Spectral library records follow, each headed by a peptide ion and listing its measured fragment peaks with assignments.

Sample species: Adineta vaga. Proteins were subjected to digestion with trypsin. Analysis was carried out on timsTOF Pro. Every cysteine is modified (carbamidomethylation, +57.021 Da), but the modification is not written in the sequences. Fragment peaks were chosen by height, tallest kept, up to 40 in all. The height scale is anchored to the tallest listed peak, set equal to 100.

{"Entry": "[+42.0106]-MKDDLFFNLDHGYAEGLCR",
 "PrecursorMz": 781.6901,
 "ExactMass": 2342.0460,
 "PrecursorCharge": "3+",
 "Mz": [505.256, 532.213, 617.300, 645.293, 702.811, 705.333, 746.357, 775.083, 775.440, 776.714, 792.361, 856.385, 868.392, 925.416, 984.588, 1062.480, 1114.539, 1177.508, 1418.637, 1475.677, 1551.700, 1583.848, 1698.770, 1811.861, 1841.858, 1855.996, 1926.882, 2014.053, 2028.047, 2041.906, 2153.008, 2158.063, 2170.003, 2325.044, 2340.073, 2341.271, 2343.057, 2346.161, 3121.324, 5000.000],
 "rel": [2, 2, 1, 2, 1, 2, 1, 1, 2, 2, 1, 1, 1, 3, 3, 3, 1, 2, 2, 1, 7, 2, 5, 4, 2, 1, 5, 2, 2, 14, 3, 1, 17, 6, 2, 22, 100, 4, 9, 12],
 "assignment": ["y4", "b4", "a5", "b5", "", "y6", "", "", "", "", "b6", "", "y7", "y8", "", "y9", "", "y10", "b11", "b12", "y13", "", "y14", "y15", "", "", "y16", "", "", "y17", "", "", "y18", "", "", "", "precursor", "", "", ""]}
Confidence: confident, 99%

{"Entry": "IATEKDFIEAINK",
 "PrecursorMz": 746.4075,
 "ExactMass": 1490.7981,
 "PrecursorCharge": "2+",
 "Mz": [261.157, 445.280, 462.248, 574.319, 586.224, 658.345, 687.408, 716.347, 733.351, 773.432, 805.416, 834.471, 846.437, 887.473, 897.442, 918.491, 934.446, 949.492, 1000.558, 1005.475, 1077.591, 1118.581, 1120.525, 1201.636, 1207.499, 1231.659, 1233.616, 1307.689, 1378.720, 1473.797, 1491.809, 1519.726, 1537.677, 1752.783, 2968.366, 2984.185, 2984.409, 3728.016, 4480.275, 5000.000],
 "rel": [1, 2, 2, 3, 2, 2, 2, 1, 3, 10, 2, 1, 1, 6, 1, 1, 1, 3, 3, 1, 3, 3, 5, 2, 2, 4, 2, 9, 4, 6, 100, 2, 1, 1, 2, 1, 9, 42, 2, 17],
 "assignment": ["y2", "y4", "", "y5", "", "b6", "y6", "", "", "", "b7", "y7", "", "", "", "b8", "", "y8", "", "", "y9", "b10", "", "", "", "b11", "", "y11", "y12", "", "precursor", "", "", "", "", "", "", "", "", ""]}
Confidence: confident, 99%

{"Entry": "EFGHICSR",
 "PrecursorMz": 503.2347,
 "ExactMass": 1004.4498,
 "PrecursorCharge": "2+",
 "Mz": [231.114, 249.124, 257.142, 259.106, 262.150, 308.173, 342.157, 347.660, 405.155, 422.183, 425.194, 453.189, 471.201, 505.249, 518.239, 535.266, 538.278, 545.253, 556.289, 566.272, 583.288, 638.339, 655.300, 664.309, 672.325, 711.322, 725.358, 726.306, 729.303, 729.346, 744.323, 777.393, 815.370, 872.428, 876.416, 885.400, 969.430, 987.449, 1005.460, 1005.543],
 "rel": [3, 8, 3, 2, 4, 3, 4, 3, 7, 50, 24, 20, 8, 5, 5, 100, 7, 2, 2, 4, 3, 3, 2, 5, 46, 6, 9, 6, 3, 95, 4, 11, 4, 9, 24, 7, 5, 46, 14, 4],
 "assignment": ["", "a2", "", "b2-18", "y2", "internal-GHI", "internal-FGH", "", "y3-17", "y3", "", "b4-18", "b4", "", "y4-17", "y4", "", "", "", "b5-18", "", "", "y5-17", "", "y5", "", "", "b6-18", "", "y6", "", "", "", "", "y7", "", "", "", "precursor", ""]}
Confidence: confident, 99%

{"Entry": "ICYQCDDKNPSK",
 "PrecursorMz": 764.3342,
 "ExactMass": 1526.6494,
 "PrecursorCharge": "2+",
 "Mz": [274.123, 331.199, 437.188, 445.243, 565.245, 573.336, 688.365, 698.781, 803.392, 924.349, 955.326, 963.422, 1073.454, 1074.456, 1083.424, 1091.481, 1197.466, 1237.525, 1254.545, 1396.553, 1414.576, 1436.651, 1509.640, 1527.663, 1527.731, 3820.320, 5000.000],
 "rel": [2, 3, 1, 1, 1, 2, 2, 1, 2, 1, 2, 5, 2, 2, 1, 4, 3, 1, 11, 2, 15, 1, 5, 100, 6, 2, 5],
 "assignment": ["b2", "y3", "b3", "y4", "b4", "y5", "y6", "y11-18^2", "y7", "", "b7", "y8", "", "y9-17", "b8", "y9", "b9", "y10-17", "y10", "y11-18", "y11", "", "", "precursor", "", "", ""]}
Confidence: confident, 99%